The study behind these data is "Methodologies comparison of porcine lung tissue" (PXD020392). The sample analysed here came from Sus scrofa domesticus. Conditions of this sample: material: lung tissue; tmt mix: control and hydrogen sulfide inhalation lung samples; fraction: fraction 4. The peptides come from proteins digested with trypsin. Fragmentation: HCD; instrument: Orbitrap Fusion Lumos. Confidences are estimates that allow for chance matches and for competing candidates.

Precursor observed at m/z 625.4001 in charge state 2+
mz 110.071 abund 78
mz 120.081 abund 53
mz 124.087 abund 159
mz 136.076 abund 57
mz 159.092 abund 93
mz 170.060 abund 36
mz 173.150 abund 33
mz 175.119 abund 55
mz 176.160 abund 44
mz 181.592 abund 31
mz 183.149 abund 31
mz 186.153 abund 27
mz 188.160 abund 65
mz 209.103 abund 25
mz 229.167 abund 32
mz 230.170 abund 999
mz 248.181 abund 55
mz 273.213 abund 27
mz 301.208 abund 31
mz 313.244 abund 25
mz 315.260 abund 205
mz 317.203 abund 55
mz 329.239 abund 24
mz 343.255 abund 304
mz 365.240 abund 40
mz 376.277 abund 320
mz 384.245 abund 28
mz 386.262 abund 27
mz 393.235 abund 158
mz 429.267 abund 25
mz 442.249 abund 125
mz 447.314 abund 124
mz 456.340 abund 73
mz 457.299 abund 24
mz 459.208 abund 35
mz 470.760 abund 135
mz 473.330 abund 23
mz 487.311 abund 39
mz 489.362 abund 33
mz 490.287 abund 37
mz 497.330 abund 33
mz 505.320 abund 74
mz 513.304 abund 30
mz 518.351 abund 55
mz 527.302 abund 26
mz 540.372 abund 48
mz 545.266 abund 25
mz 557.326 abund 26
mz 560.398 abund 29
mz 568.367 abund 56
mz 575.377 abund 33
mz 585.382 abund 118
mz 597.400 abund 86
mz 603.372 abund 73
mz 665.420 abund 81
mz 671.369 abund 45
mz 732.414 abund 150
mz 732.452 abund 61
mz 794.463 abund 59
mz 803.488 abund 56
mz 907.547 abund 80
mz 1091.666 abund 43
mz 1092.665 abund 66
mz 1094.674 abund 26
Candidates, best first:
#1 [+229.1629]-IIEFAAK[+229.1629] (toss-up)
#2 [+229.1629]-LLEFAAK[+229.1629] (long shot)
The I/L forms fit the peaks equally well.
Observed mass: 1248.786 Da
Peak labels (best match): 230.170 [cleaved tag]; 376.277 [y1]; 343.255 [b1]; 315.260 [a1]; 447.314 [y2]; 585.382 [b3]; 665.420 [y4]; 907.547 [y6]; 456.340 [b2]; 732.452 [b4]; 794.463 [y5]; 803.488 [b5]; 518.351 [y3]; 120.081 [immonium F]